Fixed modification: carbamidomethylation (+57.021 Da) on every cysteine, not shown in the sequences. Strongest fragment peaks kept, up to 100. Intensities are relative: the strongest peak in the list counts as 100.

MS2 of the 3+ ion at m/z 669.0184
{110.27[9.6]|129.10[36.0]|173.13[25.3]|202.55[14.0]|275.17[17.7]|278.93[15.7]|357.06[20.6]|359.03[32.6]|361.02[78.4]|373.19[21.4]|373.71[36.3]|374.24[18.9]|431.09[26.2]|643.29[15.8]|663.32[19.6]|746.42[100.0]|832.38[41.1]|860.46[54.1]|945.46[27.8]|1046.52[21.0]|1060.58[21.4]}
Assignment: LKAM[+15.9949]DQEITVNPQFVQK
Chance of being right: 0.90
Formula: C88H145N23O28S
Calculated mass: 2004.0350 Da
Mass error: -0.8 ppm
Bond coverage: 7 of 16
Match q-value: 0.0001
Organism: Homo sapiens
Measured neutral mass: 2004.033 Da
Order not shown by the fragments: L1-E7, P12-F14, Q16-K17
Peak assignments: 129.10 -> y1-H2O | 275.17 -> y2 | 373.71 -> y6++ | 374.24 -> y3 | 746.42 -> y6 | 832.38 -> b7 | 860.46 -> y7 | 945.46 -> b8 | 1046.52 -> b9 | 1060.58 -> y9

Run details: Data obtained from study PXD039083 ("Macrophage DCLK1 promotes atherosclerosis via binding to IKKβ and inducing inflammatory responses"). Sample from Homo sapiens. The study asks how macrophage DCLK1 promotes atherosclerosis. Proteins binding DCLK1 were identified by anti-Flag co-immunoprecipitation from 293T cells transfected with Flag-DCLK1, with IgG as negative control, followed by LC-MS/MS. The enzyme used for digestion was trypsin. The measurements used Q Exactive Plus as the mass spectrometer and HCD for fragmentation.